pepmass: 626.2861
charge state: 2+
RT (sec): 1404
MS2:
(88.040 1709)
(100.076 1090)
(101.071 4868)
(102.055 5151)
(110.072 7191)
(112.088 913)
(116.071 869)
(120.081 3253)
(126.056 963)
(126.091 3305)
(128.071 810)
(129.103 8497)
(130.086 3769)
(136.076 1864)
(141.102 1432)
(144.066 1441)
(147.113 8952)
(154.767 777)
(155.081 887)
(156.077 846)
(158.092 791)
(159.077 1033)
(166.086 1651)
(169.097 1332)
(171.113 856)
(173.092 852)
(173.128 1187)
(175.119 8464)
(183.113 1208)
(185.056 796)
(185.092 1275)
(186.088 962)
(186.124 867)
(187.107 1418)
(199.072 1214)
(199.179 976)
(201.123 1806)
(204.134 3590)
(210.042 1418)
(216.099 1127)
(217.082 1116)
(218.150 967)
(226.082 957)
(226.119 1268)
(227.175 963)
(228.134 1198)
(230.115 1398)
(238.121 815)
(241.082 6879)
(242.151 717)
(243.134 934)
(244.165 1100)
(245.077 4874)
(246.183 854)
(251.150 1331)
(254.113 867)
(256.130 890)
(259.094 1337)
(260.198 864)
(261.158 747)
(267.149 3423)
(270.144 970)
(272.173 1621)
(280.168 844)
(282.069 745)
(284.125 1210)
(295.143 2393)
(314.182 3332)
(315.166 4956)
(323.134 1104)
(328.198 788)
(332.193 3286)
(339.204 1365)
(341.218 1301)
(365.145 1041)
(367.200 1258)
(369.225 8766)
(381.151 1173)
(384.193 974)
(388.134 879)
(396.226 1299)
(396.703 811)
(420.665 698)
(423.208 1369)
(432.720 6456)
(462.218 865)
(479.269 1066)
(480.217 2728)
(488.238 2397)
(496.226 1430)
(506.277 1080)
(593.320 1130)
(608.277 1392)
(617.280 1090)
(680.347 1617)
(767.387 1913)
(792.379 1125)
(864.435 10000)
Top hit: [Acetyl]-TDEPSSSHPPR 99%
Modified residues: acetylation on the N-terminus; Error: +3.9 ppm; Bond coverage: 10 of 10; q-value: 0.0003; Order not shown by the fragments: none
Fragment ions: 88.040 immonium D, 102.055 immonium E, 110.072 immonium H, 112.088 immonium R-NH3, 116.071 a1, 144.066 b1, 158.092 y1-NH3, 175.119 y1, 241.082 b2-H2O, 259.094 b2, 272.173 y2, 369.225 y3, 384.193 y7++, 388.134 b3, 432.720 y8++, 488.238 y9-H2O++, 506.277 y4, 593.320 y5, 617.280 p-H2O++, 680.347 y6, 767.387 y7, 864.435 y8

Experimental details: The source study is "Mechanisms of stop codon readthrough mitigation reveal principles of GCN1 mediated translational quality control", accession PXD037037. The study covers Caenorhabditis elegans and Homo sapiens. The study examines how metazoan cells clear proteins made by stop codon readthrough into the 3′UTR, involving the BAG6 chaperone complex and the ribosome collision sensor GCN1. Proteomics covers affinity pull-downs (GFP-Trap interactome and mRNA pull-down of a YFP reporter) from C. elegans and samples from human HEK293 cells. The digesting enzyme was trypsin. Instrument: Q Exactive HF, HCD.